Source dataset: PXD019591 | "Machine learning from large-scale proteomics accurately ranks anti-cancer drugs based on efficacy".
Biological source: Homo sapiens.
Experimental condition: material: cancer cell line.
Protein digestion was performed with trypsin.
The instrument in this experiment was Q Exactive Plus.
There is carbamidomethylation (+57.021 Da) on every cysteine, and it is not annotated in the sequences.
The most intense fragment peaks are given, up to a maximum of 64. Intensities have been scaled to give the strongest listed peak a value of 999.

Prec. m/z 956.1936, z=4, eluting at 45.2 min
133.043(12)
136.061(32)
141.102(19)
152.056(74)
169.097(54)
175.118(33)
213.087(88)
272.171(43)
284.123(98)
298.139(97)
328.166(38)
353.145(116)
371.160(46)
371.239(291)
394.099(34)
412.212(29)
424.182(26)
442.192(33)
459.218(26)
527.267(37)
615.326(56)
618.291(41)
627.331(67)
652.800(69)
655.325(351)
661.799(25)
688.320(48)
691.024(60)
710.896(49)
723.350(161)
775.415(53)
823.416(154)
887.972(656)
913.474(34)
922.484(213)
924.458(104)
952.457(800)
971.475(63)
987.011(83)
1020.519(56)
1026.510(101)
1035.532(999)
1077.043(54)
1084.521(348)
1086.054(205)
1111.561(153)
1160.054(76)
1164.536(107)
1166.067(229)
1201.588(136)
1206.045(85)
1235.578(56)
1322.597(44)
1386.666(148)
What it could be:
1) RAGQNQPAEPDASACTPES[Phospho]PQEELLSRPAPADVPR, very strong
Modified residues: phosphorylation on S19
Elemental formula: C155H250N49O60PS
Mass error: -0.6 ppm
Backbone bonds with an ion: 15 of 34
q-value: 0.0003
From protein: Junctional cadherin 5-associated protein (JCAD, Q9P266)
Species: Homo sapiens
Precursor neutral mass: 3820.745 Da
Stretches of unproven order: R1-N5, P7-A8, P10-D11, A14-T16, P17-E18, P20-Q21, E23-D32
Labelled peaks: 175.12 -> y1, 272.17 -> y2, 371.24 -> y3, 710.90 -> y13^2+, 775.42 -> y14^2+, 887.97 -> y16^2+, 971.48 -> y17^2+, 1084.52 -> y19^2+, 723.35 -> y19^3+, 527.27 -> b5, 655.33 -> b6, 328.17 -> b6^2+, 823.42 -> b8, 412.21 -> b8^2+, 952.46 -> b9, 1164.54 -> b11, 1235.58 -> b12, 618.29 -> b12^2+, 1322.60 -> b13, 661.80 -> b13^2+, 922.48 -> y17-H3PO4^2+, 987.01 -> y18-H3PO4^2+, 1035.53 -> y19-H3PO4^2+, 1086.05 -> y20-H3PO4^2+, 1166.07 -> y21-H3PO4^2+, 1206.05 -> y21-H2O^2+, 1201.59 -> y22-H3PO4^2+, 1386.67 -> y26-H3PO4^2+, 652.80 -> b13-H2O^2+, 688.32 -> b14-H2O^2+, 627.33 -> a6, 924.46 -> a9, 141.10 -> int. PA-CO, 169.10 -> int. PA, 213.09 -> int. PD, 284.12 -> int. PDA, 298.14 -> int. PAE, 394.10 -> int. PES[Phospho], 442.19 -> int. PDASA, 133.04 -> immonium C(cam)